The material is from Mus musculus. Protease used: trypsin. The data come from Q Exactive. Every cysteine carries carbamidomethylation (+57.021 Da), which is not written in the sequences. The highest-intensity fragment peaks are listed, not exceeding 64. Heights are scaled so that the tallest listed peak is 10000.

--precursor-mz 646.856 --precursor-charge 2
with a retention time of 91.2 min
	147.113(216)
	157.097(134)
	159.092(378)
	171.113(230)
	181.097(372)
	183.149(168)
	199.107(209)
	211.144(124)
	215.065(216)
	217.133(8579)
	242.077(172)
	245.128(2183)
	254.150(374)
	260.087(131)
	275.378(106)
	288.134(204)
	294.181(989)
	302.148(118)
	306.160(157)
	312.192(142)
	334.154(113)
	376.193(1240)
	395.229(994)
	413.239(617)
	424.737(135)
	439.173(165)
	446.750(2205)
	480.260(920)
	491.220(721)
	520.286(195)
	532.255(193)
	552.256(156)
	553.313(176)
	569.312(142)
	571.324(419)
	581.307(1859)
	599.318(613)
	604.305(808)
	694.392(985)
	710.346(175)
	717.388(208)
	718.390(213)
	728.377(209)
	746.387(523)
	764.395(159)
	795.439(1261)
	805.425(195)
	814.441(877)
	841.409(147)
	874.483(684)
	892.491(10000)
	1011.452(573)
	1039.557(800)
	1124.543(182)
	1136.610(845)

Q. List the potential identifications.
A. GVPFPTLTWFK
Probability: 99%
Runners-up: none

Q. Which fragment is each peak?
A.
147.113  y1
157.097  b2
159.092  W immonium
171.113  internal-PT-CO
181.097  internal-PT-H2O
199.107  internal-PT
217.133  internal-PF-CO
245.128  internal-PF
254.150  b3
288.134  internal-TW
294.181  y2
306.160  internal-WF-CO
312.192  internal-PTL
334.154  internal-WF
413.239  internal-PTLT
446.750  y7^2+
480.260  y3
520.286  y8^2+
571.324  a6
581.307  y4
599.318  b6
694.392  y5
746.387  internal-PTLTWF
795.439  y6
874.483  y7-H2O
892.491  y7
1039.557  y8
1136.610  y9

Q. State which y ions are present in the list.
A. y1, y2, y3, y4, y5, y6, y7, y8 and y9.

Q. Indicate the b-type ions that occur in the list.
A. b2, b3 and b6.

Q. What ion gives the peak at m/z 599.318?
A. The m/z 599.318 peak is b6, meaning the first 6 residues (GVPFPT), charge 1+.